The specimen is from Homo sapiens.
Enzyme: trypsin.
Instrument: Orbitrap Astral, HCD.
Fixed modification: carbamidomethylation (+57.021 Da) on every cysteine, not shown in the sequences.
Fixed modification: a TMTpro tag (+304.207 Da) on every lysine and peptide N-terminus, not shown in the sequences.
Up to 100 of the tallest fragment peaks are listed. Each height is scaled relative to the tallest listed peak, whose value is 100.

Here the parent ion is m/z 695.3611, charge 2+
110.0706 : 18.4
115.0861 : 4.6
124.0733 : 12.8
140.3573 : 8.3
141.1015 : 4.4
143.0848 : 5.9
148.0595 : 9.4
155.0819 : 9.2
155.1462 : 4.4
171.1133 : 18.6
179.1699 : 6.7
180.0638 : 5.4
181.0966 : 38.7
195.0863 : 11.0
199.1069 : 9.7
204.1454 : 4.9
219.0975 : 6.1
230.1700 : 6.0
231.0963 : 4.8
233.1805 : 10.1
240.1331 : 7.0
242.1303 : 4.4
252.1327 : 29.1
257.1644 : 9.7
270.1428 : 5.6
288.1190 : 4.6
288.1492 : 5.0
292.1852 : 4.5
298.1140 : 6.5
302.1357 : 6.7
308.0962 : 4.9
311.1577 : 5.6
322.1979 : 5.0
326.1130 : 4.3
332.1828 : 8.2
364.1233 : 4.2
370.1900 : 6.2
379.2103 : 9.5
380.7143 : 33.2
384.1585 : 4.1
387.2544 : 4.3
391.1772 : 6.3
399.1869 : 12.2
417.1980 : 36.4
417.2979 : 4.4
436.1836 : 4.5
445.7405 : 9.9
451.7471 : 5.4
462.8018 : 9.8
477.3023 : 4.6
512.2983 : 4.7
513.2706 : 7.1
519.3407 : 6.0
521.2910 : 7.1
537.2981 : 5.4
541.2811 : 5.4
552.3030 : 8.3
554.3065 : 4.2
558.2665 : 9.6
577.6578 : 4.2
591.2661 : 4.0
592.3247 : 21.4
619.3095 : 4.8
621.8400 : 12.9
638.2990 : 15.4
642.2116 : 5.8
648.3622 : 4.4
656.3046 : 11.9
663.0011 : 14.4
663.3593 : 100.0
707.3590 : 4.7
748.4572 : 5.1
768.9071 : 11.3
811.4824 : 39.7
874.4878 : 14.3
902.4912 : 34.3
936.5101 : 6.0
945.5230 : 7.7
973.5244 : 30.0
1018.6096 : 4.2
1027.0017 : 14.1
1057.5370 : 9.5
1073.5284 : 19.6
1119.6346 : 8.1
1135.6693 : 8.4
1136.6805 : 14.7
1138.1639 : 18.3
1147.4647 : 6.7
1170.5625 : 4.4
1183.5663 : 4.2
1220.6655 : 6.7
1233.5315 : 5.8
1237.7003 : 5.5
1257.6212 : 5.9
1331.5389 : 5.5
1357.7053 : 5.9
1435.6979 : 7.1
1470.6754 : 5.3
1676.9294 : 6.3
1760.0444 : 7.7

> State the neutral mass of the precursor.
1388.708 Da; that is (m/z − 1.00728) times 2.

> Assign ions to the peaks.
{"663.36": "b4", "417.20": "y4", "902.49": "b7", "973.52": "b8", "252.13": "internal APT-H2O", "592.32": "b3", "399.19": "y4-H2O", "148.06": "y1", "521.29": "b2", "240.13": "internal AAP", "302.14": "y3-H2O", "219.10": "y2", "270.14": "internal APT"}

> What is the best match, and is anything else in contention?
ESAAPAAAPTAE
Assignment confidence: secure

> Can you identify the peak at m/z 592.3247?
Ion b3 is the peak at m/z 592.3247: the first 3 residues (ESA), charge 1+.

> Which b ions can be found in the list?
b2, b3, b4, b7 and b8.